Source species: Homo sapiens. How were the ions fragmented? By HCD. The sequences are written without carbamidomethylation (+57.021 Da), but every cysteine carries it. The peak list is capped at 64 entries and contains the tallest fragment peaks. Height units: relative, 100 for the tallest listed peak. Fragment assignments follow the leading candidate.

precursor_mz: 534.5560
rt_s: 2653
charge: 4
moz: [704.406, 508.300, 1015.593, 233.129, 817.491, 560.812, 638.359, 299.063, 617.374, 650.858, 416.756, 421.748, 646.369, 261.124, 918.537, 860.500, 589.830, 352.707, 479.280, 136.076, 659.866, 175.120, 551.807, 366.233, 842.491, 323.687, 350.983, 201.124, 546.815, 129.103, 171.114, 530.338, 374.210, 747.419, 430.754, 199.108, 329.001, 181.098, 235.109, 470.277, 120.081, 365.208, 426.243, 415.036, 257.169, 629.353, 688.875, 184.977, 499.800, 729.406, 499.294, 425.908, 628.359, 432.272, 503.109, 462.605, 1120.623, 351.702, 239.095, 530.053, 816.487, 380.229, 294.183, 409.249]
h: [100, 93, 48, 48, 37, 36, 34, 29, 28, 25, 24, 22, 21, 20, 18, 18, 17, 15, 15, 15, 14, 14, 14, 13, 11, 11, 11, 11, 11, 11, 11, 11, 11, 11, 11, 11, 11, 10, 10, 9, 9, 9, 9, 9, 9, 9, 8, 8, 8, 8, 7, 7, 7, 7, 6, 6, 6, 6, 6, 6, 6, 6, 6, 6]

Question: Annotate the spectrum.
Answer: y1 +R (175.12), y4 +INK (530.34), y5 +S (617.37), y6 +S (704.41), y6++ (352.71), y7 +I (817.49), y7++ (409.25), y8 +T (918.54), y9 +P (1015.59), y9++ (508.30), y10++ +Y (589.83), y11++ +P (638.36), y11+++ (425.91), y12++ +T (688.88), b3 +RFK (432.27), b5 +VD (646.37), b5++ (323.69), b6++ +L (380.23), b7 +T (860.50), b7++ (430.75), b8++ +P (479.28), b9 +Y (1120.62), b9++ (560.81), b9+++ (374.21), b11++ +PT (659.87), y9-H2O++ (499.29), b4-H2O++ (257.17), b5-H2O (628.36), b7-H2O (842.49), b7-H2O++ (421.75), b8-H2O++ (470.28), b9-H2O++ (551.81), b11-H2O++ (650.86), precursor-H2O++++ (530.05), TP-CO internal (171.11), TP-H2O internal (181.10), TP internal (199.11), IS internal (201.12), PY-CO internal (233.13), PY internal (261.12), immonium F (120.08), immonium Y (136.08), y11+++ 13C (426.24)

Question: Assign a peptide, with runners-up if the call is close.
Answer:
#1 RFKVDLTPYPTISSINKR	secure, 99%

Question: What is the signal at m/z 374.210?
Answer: Identity of m/z 374.210: b9+++ - the first 9 residues (RFKVDLTPY), charge 3+.

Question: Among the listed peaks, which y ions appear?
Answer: y1, y4, y5, y6, y7, y8, y9, y10, y11 and y12.